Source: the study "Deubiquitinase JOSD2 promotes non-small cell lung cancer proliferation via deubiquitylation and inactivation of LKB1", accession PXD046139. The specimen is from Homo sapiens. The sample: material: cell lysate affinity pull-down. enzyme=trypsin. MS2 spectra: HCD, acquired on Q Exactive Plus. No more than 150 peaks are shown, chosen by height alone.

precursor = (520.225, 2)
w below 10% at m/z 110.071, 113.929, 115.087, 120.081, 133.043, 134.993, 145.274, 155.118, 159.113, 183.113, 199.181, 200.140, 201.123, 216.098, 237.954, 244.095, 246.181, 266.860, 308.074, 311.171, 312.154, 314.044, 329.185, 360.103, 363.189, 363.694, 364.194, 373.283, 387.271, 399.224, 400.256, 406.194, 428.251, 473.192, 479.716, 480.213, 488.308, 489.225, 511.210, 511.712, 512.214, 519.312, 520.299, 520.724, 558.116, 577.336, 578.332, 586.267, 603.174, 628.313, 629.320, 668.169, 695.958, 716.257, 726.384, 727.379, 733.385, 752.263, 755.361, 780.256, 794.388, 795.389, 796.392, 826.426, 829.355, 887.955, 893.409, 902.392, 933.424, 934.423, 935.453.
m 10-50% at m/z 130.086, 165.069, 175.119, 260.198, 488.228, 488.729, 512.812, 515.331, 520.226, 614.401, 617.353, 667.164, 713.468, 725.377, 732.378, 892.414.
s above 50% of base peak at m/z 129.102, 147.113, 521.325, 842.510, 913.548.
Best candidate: M[Oxidation]C[Carbamidomethyl]DEDIIK
Certainty: 0.99
Also possible: none
Modifications: oxidation on M1 and carbamidomethylation on C2 | Cleavages seen: 7 of 7 | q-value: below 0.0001 | From protein: E3 ISG15--protein ligase HERC5 (HERC5, Q9UII4) | Residues: 891-898 | Measured neutral mass: 1038.435 Da | Residues whose order the peaks leave open: none
Explained peaks: {"129.102": "y1-H2O", "130.086": "y1-NH3", "133.043": "imm C(cam)", "147.113": "y1", "260.198": "y2", "308.074": "b2", "360.103": "internal DED", "373.283": "y3", "473.192": "internal DEDI", "488.228": "prec-CH4SO++", "488.308": "y4", "488.729": "prec-CH4SO++ 13C", "511.712": "prec-NH3++", "512.214": "prec-NH3++ 13C", "520.226": "prec++", "520.724": "prec++ 13C", "603.174": "b5-CH4SO", "617.353": "y5", "667.164": "b5", "668.169": "b5 13C", "716.257": "b6-CH4SO", "732.378": "y6", "733.385": "y6 13C", "752.263": "a6", "780.256": "b6", "892.414": "y7"}